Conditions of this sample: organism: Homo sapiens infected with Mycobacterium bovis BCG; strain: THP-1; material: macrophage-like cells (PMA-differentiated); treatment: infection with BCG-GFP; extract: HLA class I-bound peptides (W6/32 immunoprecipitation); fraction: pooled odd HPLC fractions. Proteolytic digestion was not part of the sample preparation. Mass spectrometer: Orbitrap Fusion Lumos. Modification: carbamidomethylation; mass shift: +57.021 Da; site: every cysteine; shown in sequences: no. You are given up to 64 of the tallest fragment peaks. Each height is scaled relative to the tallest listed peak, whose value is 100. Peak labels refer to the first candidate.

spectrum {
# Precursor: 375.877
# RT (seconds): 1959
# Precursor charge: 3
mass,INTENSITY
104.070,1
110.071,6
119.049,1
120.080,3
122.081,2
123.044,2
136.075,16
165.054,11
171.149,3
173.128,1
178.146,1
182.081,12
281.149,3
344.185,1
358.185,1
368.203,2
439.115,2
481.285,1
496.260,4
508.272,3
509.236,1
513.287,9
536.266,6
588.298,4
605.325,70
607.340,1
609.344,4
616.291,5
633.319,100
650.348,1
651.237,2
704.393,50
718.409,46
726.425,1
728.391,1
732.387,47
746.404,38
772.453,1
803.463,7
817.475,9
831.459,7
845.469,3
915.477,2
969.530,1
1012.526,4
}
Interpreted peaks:
182.08: y1 +Y
281.15: y2 +V
915.48: y7
1012.53: y8 +P
481.29: b4
609.34: b5 +Q
746.40: b6 +H
845.47: b7 +V
728.39: b6-H2O
718.41: a6
817.48: a7
110.07: imm. H
136.08: imm. Y
Best match: LPNRQHVVY
ID confidence: 99%
Calculated mass: 1124.6091 Da
Cleavages seen: 7 of 8
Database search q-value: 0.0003
Protein match: Extracellular matrix protein 1 (ECM1, Q16610)